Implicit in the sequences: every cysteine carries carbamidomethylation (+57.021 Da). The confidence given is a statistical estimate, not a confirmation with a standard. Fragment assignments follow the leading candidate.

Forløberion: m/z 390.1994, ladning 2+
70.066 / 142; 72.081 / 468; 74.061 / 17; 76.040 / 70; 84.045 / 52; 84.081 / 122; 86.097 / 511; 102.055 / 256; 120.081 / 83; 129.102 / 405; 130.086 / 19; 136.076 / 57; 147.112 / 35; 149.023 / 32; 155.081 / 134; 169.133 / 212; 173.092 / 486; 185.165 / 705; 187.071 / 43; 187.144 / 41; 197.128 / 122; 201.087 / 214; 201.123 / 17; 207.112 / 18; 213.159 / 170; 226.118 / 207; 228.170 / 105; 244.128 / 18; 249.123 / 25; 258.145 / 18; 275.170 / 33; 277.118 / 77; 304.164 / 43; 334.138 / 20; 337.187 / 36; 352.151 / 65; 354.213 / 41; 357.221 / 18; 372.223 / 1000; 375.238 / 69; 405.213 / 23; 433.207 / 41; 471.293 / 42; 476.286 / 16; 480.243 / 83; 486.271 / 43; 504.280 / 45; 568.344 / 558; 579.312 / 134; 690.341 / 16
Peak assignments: y1+ = 76.040, y3+ = 352.151, y4+ = 480.243, y5+ = 579.312, b2+ = 201.087, y2-H2O+ = 187.071, y3-H2O+ = 334.138, y6-H2O+ = 690.341, a2+ = 173.092, internal-VKF = 375.238, internal-KFE = 405.213, internal-EVKF = 504.280, imm. V = 72.081, imm. E-H2O = 84.045, imm. K-NH3 = 84.081, imm. E = 102.055, imm. F = 120.081
ID: AEVKFEG
Match confidence: 70%
Alternative assignments: none
Observed mass: 778.384 Da

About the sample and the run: Sample species: Homo sapiens. Digested with trypsin. Run on Q Exactive, fragmented with HCD.